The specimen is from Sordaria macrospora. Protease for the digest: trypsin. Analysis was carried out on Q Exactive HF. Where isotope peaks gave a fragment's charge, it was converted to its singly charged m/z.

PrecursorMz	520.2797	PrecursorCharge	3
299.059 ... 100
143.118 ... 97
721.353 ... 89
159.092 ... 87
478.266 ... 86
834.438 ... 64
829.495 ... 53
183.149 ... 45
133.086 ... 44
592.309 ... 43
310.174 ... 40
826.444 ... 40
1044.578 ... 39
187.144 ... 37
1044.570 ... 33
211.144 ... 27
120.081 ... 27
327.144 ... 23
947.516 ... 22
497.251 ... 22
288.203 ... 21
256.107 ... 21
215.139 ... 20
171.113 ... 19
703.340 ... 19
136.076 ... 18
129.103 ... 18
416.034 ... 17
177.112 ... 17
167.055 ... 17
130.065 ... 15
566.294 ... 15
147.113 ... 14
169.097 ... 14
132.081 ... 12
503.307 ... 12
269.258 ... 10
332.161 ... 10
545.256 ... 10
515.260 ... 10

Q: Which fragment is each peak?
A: 147.113 is y1, 310.174 is y2, 478.266 is y4, 592.309 is y5, 721.353 is y6, 834.438 is y7, 947.516 is y8, 1044.570 is y9, 171.113 is b2, 515.260 is b5, 129.103 is y1-H2O, 703.340 is y6-H2O, 497.251 is b5-H2O, 143.118 is a2, 169.097 is internal AP, 183.149 is internal PL-CO, 211.144 is internal PL, 332.161 is internal PAY, 136.076 is imm(Y), 159.092 is imm(W)

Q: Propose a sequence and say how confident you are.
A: GIWSAPLIENPAYK, 99%

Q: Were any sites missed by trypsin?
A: None.

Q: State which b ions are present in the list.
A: b2 and b5.

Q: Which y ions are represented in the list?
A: y1, y2, y4, y5, y6, y7, y8 and y9.

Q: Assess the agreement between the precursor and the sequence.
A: From the calculated m/z, 520.2803, an error of -1.2 ppm follows.